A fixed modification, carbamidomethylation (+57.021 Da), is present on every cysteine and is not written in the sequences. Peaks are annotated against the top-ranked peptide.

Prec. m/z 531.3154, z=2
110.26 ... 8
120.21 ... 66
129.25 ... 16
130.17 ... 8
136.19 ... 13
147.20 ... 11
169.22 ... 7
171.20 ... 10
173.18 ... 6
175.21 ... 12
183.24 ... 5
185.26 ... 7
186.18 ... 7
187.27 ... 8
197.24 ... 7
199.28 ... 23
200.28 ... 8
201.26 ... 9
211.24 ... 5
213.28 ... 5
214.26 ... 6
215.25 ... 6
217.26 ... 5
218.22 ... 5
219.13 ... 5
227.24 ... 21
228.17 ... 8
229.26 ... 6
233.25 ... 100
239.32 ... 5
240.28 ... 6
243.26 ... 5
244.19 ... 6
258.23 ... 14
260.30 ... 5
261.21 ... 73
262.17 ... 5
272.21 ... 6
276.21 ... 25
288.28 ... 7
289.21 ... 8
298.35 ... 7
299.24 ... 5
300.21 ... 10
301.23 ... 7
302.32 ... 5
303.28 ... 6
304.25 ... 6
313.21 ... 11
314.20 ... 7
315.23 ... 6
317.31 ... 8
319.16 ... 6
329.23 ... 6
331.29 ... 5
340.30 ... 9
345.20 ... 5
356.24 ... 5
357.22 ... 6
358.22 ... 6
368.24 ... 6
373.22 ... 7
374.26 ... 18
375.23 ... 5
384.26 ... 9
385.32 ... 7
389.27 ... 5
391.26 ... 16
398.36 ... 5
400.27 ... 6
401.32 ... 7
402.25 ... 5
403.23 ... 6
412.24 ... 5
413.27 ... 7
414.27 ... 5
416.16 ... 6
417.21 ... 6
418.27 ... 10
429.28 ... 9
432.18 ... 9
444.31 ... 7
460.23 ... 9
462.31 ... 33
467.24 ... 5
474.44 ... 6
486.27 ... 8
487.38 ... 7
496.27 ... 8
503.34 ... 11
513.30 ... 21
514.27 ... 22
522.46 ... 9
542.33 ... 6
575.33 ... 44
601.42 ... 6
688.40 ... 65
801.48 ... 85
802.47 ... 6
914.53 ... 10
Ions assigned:
y1	147.20
y2	276.21
y3	391.26
y4	462.31
y5	575.33
y6	688.40
y7	801.48
y8	914.53
b2	261.21
b3	374.26
b4	487.38
y2-H2O	258.23
y3-H2O	373.22
y4-H2O	444.31
b2-H2O	243.26
b3-H2O	356.24
a2	233.25
precursor-H2O++	522.46
b3 isotope	375.23
y7 isotope	802.47
Best candidate: FLILIADEK (prob. 0.99)
PTMs: none
Bonds covered: 8 of 8
Protein: Uncharacterized protein (SPN3US_0249, G5DEZ2)
Protein's organism: Salmonella phage
Neutral mass: 1060.616 Da
Stretches of unproven order: none

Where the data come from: Organism(s): Salmonella phage SPN3US. Sample conditions: material: cells; medium: M9CA medium with glucose. Proteolysis was carried out with trypsin. Tandem mass spectra were obtained on Orbitrap Fusion Lumos. Fragment masses are of low resolution, good to about 0.5 m/z.